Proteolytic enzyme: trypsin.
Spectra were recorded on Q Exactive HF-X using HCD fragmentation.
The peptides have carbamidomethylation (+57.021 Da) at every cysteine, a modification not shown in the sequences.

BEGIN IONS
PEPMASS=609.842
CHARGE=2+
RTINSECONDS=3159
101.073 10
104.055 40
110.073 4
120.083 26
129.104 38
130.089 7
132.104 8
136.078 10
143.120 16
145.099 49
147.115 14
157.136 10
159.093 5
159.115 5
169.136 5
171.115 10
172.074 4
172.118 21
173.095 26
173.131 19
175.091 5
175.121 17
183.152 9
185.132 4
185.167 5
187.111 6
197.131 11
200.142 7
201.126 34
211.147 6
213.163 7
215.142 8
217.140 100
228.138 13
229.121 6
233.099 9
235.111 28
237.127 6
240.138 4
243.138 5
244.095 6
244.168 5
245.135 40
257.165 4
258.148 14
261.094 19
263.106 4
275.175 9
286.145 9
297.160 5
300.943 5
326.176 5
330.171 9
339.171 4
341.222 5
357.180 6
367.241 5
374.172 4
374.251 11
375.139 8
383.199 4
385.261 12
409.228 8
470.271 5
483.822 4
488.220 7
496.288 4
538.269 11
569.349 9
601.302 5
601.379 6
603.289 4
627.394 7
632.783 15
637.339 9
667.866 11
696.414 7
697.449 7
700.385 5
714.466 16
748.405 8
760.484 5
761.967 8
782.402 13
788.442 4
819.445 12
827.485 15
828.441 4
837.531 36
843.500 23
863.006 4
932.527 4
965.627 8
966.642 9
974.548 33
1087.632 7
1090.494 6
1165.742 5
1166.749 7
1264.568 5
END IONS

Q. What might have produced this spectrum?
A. {"MLMELNIVQK": "99%"}

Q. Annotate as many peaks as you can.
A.
mz,ion
101.073,Q immonium
104.055,M immonium
129.104,y1-H2O
130.089,y1-NH3
147.115,y1
217.140,a2
245.135,b2
257.165,y2-H2O
258.148,y2-NH3
275.175,y2
339.171,internal-ELN-H2O
341.222,internal-LNI
357.180,internal-ELN
470.271,internal-ELNI
601.379,y5
714.466,y6
843.500,y7
974.548,y8
1087.632,y9
Likely interfering peptide: TAMENLSIKPIIEPIR (3+), giving b2 173.095, y1 175.121, y3 385.261, y5 627.394, y7 837.531, y8 965.627, y10 1165.742